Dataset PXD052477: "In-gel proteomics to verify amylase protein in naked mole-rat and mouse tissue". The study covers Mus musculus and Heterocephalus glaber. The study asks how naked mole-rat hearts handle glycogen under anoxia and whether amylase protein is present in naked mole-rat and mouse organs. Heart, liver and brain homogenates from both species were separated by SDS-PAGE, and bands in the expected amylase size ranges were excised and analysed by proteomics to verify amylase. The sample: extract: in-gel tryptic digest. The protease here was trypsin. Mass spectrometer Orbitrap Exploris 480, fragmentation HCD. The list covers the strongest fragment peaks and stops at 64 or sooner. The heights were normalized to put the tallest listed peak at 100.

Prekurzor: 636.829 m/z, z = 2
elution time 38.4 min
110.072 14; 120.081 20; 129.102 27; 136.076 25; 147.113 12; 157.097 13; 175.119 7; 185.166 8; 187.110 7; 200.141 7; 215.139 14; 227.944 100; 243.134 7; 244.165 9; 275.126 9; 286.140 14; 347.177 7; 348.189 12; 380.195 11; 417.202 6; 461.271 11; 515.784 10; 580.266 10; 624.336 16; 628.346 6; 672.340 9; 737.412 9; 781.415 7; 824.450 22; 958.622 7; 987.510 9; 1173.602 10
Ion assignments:
| m/z | ion |
|---|---|
| 147.113 | y1 |
| 348.189 | y4 |
| 461.271 | y5 |
| 624.336 | y6 |
| 737.412 | y7 |
| 824.450 | y8 |
| 987.510 | y9 |
| 157.097 | b2 |
| 286.140 | b3 |
| 129.102 | a2 |
| 136.076 | Y immonium |
Candidate: VGEYSLYIGGSK (firm, 99%)
Mods: none | Formula: C58H89N13O19 | Cleavages seen: 8 of 11 | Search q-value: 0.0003 | Neutral mass: 1271.643 Da